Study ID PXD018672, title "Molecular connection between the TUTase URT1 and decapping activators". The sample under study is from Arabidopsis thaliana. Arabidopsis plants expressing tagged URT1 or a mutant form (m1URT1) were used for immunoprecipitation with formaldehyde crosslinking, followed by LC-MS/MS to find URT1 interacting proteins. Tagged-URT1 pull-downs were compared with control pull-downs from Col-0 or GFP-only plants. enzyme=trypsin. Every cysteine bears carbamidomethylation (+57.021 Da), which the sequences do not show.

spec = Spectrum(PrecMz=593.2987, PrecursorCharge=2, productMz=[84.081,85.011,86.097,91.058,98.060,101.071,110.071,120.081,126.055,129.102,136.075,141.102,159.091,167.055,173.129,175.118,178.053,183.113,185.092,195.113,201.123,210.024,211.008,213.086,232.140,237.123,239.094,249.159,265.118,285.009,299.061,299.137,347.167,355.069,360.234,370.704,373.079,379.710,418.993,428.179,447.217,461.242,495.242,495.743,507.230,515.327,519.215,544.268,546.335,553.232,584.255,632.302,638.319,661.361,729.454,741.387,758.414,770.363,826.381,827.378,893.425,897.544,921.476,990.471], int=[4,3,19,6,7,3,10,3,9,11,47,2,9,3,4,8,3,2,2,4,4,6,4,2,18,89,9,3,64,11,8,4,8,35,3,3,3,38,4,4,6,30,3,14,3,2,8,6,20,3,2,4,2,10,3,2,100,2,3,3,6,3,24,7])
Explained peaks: y1 = 175.118, y2 = 232.140, y3 = 360.234, y5 = 546.335, y6 = 661.361, y7 = 758.414, y7^2+ = 379.710, y8 = 921.476, y8^2+ = 461.242, b2 = 265.118, b3 = 428.179, y7-NH3 = 741.387, y7-H2O^2+ = 370.704, a2 = 237.123, PD-CO internal = 185.092, PD internal = 213.086, imm K-NH3 = 84.081, imm Y = 136.075
Sequence: TYYPDSVKGR, high, 99%
Mods: none
Elemental formula: C53H80N14O17
Cleavage: one end was not made by the enzyme
Stretches of unproven order: T1-Y2, S6-V7